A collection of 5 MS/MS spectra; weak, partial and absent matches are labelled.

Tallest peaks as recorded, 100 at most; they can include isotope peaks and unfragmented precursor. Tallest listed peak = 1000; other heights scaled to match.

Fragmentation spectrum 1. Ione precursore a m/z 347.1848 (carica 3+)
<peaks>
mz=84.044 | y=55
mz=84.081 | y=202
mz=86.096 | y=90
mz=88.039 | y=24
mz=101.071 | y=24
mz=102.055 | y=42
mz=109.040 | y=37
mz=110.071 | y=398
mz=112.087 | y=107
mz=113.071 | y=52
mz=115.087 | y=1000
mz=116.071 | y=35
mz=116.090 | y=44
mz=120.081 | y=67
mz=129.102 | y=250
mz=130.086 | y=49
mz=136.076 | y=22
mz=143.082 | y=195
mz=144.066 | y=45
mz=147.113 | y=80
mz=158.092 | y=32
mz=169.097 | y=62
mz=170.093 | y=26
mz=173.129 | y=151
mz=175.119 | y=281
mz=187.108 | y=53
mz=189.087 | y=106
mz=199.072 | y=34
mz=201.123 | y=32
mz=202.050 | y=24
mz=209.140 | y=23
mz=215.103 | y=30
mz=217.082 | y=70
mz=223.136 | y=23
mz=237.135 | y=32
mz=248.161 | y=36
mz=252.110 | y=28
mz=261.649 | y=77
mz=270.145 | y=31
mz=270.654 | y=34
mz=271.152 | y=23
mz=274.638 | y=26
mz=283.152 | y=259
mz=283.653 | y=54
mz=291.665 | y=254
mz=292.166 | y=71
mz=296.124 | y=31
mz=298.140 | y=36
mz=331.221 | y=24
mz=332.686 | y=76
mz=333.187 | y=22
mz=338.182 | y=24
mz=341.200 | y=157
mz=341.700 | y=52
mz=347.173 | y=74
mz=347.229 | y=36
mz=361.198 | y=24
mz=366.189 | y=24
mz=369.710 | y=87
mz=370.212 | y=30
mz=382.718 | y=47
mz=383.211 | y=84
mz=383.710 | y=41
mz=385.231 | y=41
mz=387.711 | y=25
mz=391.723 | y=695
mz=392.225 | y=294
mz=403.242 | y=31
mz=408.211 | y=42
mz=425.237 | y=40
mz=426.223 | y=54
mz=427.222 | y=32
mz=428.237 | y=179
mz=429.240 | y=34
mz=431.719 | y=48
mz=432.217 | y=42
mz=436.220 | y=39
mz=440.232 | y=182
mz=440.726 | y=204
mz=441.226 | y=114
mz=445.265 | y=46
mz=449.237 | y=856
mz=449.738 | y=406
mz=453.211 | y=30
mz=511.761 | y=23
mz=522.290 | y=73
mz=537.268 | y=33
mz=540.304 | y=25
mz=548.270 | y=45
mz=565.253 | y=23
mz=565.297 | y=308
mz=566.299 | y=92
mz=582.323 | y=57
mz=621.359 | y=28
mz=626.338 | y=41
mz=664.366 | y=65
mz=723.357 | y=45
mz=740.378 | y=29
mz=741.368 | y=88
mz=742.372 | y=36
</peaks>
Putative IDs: {"(ac)-VDTVHNRR as its M+1 isotope": 0.90}
PTMs: acetylation on the N-terminus | Order not fixed by the main ion series: none
Annotation: 175.119 (y(1)) | 331.221 (y(2)) | 445.265 (y(3)) | 223.136 (y(3)^2) | 582.323 (y(4)) | 291.665 (y(4)^2) | 341.200 (y(5)^2) | 391.723 (y(6)^2) | 449.237 (y(7)^2) | 158.092 (y(1)-NH3) | 428.237 (y(3)-NH3) | 565.297 (y(4)-NH3) | 283.152 (y(4)-NH3^2) | 664.366 (y(5)-NH3) | 332.686 (y(5)-NH3^2) | 382.718 (y(6)-H2O^2) | 383.211 (y(6)-NH3^2) | 440.232 (y(7)-H2O^2) | 440.726 (y(7)-NH3^2) | 173.129 (internal-TV-CO) | 189.087 (internal-DT-CO) | 199.072 (internal-DT-H2O) | 201.123 (internal-TV) | 209.140 (internal-VH-CO) | 217.082 (internal-DT) | 237.135 (internal-VH) | 252.110 (internal-HN) | 271.152 (internal-NR) | 338.182 (internal-TVH) | 408.211 (internal-HNR) | 453.211 (internal-DTVH) | 88.039 (immonium D) | 110.071 (immonium H) | 112.087 (immonium R-NH3) | 283.653 (y(4)-NH3^2 isotope) | 292.166 (y(4)^2 isotope) | 333.187 (y(5)-NH3^2 isotope) | 341.700 (y(5)^2 isotope) | 383.710 (y(6)-NH3^2 isotope) | 392.225 (y(6)^2 isotope) | 429.240 (y(3)-NH3 isotope) | 441.226 (y(7)-NH3^2 isotope) | 449.738 (y(7)^2 isotope) | 566.299 (y(4)-NH3 isotope)

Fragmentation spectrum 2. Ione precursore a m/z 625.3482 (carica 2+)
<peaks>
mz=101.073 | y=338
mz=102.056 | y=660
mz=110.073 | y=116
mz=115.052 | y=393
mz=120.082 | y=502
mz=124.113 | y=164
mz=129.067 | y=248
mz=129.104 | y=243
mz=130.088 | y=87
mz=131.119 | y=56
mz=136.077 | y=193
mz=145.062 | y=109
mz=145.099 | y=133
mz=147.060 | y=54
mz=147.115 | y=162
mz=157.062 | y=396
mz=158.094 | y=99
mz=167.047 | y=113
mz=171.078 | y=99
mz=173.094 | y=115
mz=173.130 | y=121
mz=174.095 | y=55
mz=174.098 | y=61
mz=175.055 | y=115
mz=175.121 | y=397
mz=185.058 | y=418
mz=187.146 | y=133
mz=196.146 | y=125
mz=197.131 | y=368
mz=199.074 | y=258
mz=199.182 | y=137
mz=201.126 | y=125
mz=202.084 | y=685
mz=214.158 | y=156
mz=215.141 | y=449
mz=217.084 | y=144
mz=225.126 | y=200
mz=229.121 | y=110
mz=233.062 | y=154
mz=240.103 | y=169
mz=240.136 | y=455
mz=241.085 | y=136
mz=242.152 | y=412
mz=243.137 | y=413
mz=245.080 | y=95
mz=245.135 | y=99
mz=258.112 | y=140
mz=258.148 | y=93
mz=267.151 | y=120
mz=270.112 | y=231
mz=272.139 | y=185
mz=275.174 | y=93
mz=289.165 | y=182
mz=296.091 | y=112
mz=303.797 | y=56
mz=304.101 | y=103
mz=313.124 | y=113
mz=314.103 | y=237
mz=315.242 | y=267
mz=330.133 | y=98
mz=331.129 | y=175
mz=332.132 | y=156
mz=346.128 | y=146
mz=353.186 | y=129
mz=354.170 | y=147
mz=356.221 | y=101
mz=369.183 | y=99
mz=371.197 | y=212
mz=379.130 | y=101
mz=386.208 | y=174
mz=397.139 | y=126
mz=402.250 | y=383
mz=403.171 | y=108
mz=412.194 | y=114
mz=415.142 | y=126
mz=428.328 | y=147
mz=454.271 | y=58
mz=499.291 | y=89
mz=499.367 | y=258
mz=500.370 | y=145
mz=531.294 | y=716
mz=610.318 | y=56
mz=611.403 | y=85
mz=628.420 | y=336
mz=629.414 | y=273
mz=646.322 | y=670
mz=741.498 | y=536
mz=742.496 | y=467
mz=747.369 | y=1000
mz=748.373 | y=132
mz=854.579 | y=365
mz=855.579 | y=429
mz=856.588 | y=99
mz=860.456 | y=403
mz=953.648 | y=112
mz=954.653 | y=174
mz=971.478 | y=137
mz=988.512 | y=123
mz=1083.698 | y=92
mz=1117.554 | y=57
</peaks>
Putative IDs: no reliable match

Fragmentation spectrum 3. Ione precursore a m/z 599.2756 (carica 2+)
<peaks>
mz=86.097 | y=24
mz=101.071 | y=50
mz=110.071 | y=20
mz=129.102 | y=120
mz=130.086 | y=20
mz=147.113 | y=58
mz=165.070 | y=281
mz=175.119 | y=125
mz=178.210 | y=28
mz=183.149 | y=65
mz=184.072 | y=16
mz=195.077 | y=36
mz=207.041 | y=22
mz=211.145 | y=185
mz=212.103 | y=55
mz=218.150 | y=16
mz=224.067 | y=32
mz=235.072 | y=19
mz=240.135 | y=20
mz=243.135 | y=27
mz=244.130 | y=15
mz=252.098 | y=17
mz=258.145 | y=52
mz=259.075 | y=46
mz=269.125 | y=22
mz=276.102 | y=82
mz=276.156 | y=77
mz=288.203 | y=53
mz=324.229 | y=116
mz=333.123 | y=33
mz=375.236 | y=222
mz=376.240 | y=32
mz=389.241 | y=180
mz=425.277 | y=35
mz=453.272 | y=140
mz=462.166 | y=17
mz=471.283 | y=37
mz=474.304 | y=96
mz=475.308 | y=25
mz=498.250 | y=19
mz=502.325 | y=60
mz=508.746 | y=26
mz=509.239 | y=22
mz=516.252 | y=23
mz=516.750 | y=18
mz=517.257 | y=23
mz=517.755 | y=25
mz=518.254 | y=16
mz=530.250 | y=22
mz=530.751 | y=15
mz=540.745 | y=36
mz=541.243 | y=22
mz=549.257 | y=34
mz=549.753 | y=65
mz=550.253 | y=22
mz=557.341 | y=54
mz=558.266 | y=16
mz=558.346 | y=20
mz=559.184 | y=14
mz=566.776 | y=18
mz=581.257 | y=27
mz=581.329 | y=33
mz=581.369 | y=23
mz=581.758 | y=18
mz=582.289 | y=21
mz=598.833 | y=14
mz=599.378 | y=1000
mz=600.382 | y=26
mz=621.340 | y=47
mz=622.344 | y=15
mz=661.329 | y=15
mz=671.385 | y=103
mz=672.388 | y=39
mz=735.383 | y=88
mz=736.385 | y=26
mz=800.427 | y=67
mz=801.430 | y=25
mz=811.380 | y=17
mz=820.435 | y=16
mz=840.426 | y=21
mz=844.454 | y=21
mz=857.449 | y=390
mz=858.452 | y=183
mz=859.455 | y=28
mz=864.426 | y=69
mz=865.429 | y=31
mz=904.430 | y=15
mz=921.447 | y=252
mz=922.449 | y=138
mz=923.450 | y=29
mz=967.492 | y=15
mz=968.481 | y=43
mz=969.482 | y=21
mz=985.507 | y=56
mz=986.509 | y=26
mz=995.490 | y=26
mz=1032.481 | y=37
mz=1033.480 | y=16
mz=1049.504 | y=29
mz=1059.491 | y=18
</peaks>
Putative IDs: {"M(ox)QGENM(ox)VSIR as its M+1 isotope": 0.99}
PTMs: oxidation on M1 and oxidation on M6 | Order not fixed by the main ion series: none
Annotation: 175.119 (y(1)) | 288.203 (y(2)) | 375.236 (y(3)) | 474.304 (y(4)) | 621.340 (y(5)) | 735.383 (y(6)) | 864.426 (y(7)) | 921.447 (y(8)) | 1049.504 (y(9)) | 276.102 (b(2)) | 333.123 (b(3)) | 462.166 (b(4)) | 557.341 (y(5)-CH4SO) | 671.385 (y(6)-CH4SO) | 800.427 (y(7)-CH4SO) | 857.449 (y(8)-CH4SO) | 985.507 (y(9)-CH4SO) | 1032.481 (y(9)-NH3) | 516.252 (y(9)-H2O^2) | 212.103 (b(2)-CH4SO) | 259.075 (b(2)-NH3) | 269.125 (b(3)-CH4SO) | 559.184 (b(5)-NH3) | 566.776 (prec-CH4SO^2) | 86.097 (immonium L/I) | 101.071 (immonium Q) | 376.240 (y(3) isotope) | 475.308 (y(4) isotope) | 516.750 (y(9)-H2O^2 isotope) | 517.257 (y(9)-H2O^2 2nd isotope) | 517.755 (y(9)-H2O^2 3rd isotope) | 558.346 (y(5)-CH4SO isotope) | 622.344 (y(5) isotope) | 672.388 (y(6)-CH4SO isotope) | 736.385 (y(6) isotope) | 801.430 (y(7)-CH4SO isotope) | 858.452 (y(8)-CH4SO isotope) | 859.455 (y(8)-CH4SO 2nd isotope) | 865.429 (y(7) isotope) | 922.449 (y(8) isotope) | 923.450 (y(8) 2nd isotope) | 986.509 (y(9)-CH4SO isotope) | 1033.480 (y(9)-NH3 isotope)

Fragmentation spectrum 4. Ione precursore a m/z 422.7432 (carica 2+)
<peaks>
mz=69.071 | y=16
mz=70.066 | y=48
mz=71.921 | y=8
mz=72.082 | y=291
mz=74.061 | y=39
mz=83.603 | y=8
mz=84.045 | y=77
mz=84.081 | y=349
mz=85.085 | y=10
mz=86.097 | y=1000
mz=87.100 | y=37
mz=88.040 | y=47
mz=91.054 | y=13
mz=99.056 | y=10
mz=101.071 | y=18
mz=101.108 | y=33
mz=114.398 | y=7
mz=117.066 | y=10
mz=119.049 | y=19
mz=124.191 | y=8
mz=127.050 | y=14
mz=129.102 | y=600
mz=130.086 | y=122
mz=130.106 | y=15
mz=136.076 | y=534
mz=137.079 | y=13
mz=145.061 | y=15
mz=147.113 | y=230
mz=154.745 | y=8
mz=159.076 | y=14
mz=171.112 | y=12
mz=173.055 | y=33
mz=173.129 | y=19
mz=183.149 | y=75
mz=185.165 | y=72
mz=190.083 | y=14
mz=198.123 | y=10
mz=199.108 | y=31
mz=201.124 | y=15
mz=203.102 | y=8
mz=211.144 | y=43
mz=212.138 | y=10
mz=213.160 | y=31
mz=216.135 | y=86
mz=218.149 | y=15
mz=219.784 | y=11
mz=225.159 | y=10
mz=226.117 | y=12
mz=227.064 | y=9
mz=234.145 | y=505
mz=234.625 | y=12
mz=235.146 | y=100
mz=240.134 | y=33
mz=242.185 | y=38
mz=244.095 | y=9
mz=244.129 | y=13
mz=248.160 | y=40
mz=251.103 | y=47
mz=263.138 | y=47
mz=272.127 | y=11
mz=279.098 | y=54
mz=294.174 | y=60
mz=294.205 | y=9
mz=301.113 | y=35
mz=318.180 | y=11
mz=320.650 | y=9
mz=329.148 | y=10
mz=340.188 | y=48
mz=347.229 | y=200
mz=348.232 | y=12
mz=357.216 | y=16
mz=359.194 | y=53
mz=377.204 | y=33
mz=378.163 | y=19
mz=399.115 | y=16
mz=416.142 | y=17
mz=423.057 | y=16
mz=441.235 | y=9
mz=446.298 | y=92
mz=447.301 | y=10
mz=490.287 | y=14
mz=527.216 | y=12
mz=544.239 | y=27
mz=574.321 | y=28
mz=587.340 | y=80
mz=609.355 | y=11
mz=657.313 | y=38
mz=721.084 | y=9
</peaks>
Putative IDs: {"(ac)-AGN(deam)LVLSK": 0.99}
PTMs: acetylation on the N-terminus and deamidation on N3 | Order not fixed by the main ion series: A1-L4
Annotation: 147.113 (y(1)) | 234.145 (y(2)) | 347.229 (y(3)) | 446.298 (y(4)) | 129.102 (y(1)-H2O) | 130.086 (y(1)-NH3) | 216.135 (y(2)-H2O) | 357.216 (y(7)-H2O^2) | 145.061 (internal-GN(deam)-CO) | 173.055 (internal-GN(deam)) | 173.129 (internal-LS-CO) | 185.165 (internal-LV-CO) | 201.124 (internal-LS) | 213.160 (internal-LV) | 72.082 (immonium V) | 84.081 (immonium K-NH3) | 86.097 (immonium L/I) | 101.108 (immonium K) | 85.085 (immonium K-NH3 isotope) | 87.100 (immonium L/I isotope) | 130.106 (y(1)-H2O isotope) | 235.146 (y(2) isotope) | 348.232 (y(3) isotope) | 447.301 (y(4) isotope)

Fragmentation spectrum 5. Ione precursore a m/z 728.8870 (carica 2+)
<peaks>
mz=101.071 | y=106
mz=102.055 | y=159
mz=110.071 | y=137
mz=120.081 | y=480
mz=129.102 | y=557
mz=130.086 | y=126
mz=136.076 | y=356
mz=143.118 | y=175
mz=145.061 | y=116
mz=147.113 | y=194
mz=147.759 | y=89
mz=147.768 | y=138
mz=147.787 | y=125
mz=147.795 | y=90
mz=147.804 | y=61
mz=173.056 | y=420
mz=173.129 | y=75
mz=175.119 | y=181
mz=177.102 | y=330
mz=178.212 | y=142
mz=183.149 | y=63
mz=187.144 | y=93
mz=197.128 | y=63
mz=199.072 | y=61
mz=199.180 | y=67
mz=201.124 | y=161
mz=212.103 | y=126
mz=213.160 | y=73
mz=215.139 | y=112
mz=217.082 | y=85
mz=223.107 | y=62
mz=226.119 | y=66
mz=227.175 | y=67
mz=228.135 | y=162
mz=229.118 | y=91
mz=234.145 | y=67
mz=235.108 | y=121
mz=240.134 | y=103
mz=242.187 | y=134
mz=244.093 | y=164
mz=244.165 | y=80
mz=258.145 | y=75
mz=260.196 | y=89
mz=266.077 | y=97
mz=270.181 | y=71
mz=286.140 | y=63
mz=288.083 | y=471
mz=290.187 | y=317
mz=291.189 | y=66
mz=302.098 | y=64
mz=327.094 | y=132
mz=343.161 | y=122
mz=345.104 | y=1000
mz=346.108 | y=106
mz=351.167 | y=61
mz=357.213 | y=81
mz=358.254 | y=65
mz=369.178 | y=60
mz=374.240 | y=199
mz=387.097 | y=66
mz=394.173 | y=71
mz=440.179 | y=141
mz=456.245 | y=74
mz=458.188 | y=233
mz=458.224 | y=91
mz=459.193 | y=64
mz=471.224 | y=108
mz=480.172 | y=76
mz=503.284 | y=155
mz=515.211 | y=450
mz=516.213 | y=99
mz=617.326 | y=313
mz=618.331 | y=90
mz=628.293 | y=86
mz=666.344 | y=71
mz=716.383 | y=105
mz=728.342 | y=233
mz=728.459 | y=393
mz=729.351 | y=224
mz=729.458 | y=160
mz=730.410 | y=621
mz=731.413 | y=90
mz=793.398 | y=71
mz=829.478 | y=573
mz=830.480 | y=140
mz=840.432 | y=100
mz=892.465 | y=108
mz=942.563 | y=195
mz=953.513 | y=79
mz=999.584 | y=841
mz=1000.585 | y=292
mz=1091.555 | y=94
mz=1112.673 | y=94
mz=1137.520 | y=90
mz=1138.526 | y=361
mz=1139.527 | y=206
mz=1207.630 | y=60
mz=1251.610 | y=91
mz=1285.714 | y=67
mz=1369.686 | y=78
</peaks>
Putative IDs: {"(ac)-EDGLGLVLNENLK as its M+1 isotope": 0.99}
PTMs: acetylation on the N-terminus | Order not fixed by the main ion series: E1-G3, V7-L8
Annotation: 147.113 (y(1)) | 260.196 (y(2)) | 374.240 (y(3)) | 503.284 (y(4)) | 617.326 (y(5)) | 829.478 (y(7)) | 942.563 (y(8)) | 999.584 (y(9)) | 1112.673 (y(10)) | 129.102 (y(1)-H2O) | 130.086 (y(1)-NH3) | 242.187 (y(2)-H2O) | 357.213 (y(3)-NH3) | 228.135 (internal-GLG) | 270.181 (internal-GLV) | 286.140 (internal-DGL) | 343.161 (internal-DGLG) | 456.245 (internal-VLNE) | 471.224 (internal-LNEN) | 102.055 (immonium E) | 618.331 (y(5) isotope) | 830.480 (y(7) isotope) | 1000.585 (y(9) isotope)

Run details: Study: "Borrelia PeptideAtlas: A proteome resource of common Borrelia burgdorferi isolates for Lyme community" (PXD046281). The sample was sourced from Borreliella burgdorferi.